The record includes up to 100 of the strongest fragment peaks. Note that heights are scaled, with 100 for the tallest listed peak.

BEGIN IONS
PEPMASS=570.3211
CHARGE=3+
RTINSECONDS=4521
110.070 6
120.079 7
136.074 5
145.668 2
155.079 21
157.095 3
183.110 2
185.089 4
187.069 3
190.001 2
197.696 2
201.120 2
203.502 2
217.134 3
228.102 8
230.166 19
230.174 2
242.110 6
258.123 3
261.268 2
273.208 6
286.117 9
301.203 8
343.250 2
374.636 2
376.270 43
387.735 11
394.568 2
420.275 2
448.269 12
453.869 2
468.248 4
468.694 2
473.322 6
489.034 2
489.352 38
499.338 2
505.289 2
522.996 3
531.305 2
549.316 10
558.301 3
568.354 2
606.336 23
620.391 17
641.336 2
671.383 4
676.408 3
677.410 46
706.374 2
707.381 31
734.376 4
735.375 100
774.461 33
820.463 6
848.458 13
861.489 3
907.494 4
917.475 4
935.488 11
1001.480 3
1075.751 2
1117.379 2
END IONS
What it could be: {"(tmt)-AFTGEISPGMIK(tmt)": "99%"}
Mods: a TMT 6/10/11-plex tag on the N-terminus and a TMT 6/10/11-plex tag on K12
Chemical formula: C72[13C]8H131N15[15N]2O21S
Mass error: -12.9 ppm
Intensity explained: 85%
From protein: Triosephosphate isomerase (Tpi1, P17751)
Residues: 74-85
Termini: one end was not made by the enzyme
Order not shown by the fragments: none
Identified fragments: b(5) = 735.375, y(4) = 677.410, y(1) = 376.270, y(2) = 489.352, y(5) = 774.461, a(5) = 707.381, b(4) = 606.336, int(PG) = 155.079, tag ion = 230.166, y(3) = 620.391, b(6) = 848.458, b(2) = 448.269, b(7) = 935.488, y(5)^2 = 387.735, b(3) = 549.316, int(PGM) = 286.117, b(1) = 301.203, immonium F = 120.079, int(SPG) = 242.110, a(6) = 820.463, a(1) = 273.208, b(7)-H2O = 917.475, int(SP) = 185.089, a(7) = 907.494, y(6) = 861.489, int(SP-CO) = 157.095, int(GE) = 187.069, a(2) = 420.275, b(3)-H2O = 531.305, int(IS) = 201.120, int(IS-H2O) = 183.110

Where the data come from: The sample was taken from Mus musculus. Experimental condition: run type: fraction series; material: striatum; mixed conditions: vehicle + L-dopa and sitagliptin + L-dopa; fraction: fraction 11. Protein digestion was performed with trypsin. The spectra come from Orbitrap Exploris 240, and fragmentation was by HCD.